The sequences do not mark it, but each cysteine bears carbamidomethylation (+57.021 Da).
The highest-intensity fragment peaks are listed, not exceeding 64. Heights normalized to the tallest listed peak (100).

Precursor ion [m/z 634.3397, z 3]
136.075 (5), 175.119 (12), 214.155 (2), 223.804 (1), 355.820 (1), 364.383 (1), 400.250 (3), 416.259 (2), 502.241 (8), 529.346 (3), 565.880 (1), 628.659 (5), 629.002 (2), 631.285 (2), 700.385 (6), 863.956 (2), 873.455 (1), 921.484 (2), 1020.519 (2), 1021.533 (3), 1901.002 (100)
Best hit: RVMDELAGTENRIAVAR
Posterior probability: 90%
Mods: none; Molecular formula: C78H137N27O26S; Explained intensity: 86%; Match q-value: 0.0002; Protein: LemA family protein (NVIE_017520, A0A060HLB9); Position in protein: 128-144; Organism: Nitrososphaera viennensis; Measured neutral mass: 1899.997 Da; Order not shown by the fragments: R1-D4, L6-E10, N11-R12, A14-A16
What each peak is:
175.119 → y1
416.259 → y4
529.346 → y5
400.250 → y7^2
700.385 → y13^2
502.241 → b4
631.285 → b5
863.956 → b16^2
628.659 → p-NH3^3
1901.002 → p

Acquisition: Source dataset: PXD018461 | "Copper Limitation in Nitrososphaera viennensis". Sample species: Nitrososphaera viennensis EN76. Sample conditions: strain: EN76; material: cells; treatment: copper limitation (TETA chelator); time: 13 days; extract: TRIzol protein extract. Digestion was done with trypsin. Run on Q Exactive Plus. Multiply charged fragments may be listed at their singly charged m/z, since the data were charge-deconvoluted.